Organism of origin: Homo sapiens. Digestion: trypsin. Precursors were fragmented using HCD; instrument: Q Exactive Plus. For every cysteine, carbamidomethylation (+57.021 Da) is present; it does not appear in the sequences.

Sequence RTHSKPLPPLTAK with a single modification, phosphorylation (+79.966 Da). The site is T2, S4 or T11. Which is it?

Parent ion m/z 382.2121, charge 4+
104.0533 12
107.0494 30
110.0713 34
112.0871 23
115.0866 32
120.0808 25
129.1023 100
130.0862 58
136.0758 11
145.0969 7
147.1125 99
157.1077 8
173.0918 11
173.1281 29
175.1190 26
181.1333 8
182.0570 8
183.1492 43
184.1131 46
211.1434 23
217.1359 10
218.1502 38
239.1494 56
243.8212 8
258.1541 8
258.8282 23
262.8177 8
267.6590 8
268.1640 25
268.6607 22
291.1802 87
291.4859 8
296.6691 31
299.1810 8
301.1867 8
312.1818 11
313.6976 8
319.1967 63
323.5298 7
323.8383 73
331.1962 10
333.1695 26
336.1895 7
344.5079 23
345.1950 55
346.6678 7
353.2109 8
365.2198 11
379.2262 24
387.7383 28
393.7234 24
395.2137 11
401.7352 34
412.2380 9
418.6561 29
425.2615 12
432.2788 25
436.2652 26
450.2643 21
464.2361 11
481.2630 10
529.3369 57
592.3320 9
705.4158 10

The peptide is RTHS(ph)KPLPPLTAK, with the modification on S4. Agreement with b2 at 258.1541 and b3 at 395.2137 is found for S4 but not for T2. Compatible with y3 at 319.1967, b8^3+ at 333.1695 and y5 at 529.3369: S4. Not compatible: T11.

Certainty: 98%
Identified fragments: 110.0713: imm. H | 112.0871: imm. R-NH3 | 129.1023: y1-H2O | 130.0862: y1-NH3 | 147.1125: y1 | 218.1502: y2 | 258.1541: b2 | 296.6691: b5-H3PO4^2+ | 301.1867: y3-H2O | 313.6976: y6^2+ | 319.1967: y3 | 333.1695: b8^3+ | 345.1950: b6-H3PO4^2+ | 395.2137: b3 | 401.7352: b7-H3PO4^2+ | 432.2788: y4 | 450.2643: b8-H3PO4^2+ | 464.2361: b4-H3PO4 | 529.3369: y5 | 592.3320: b5-H3PO4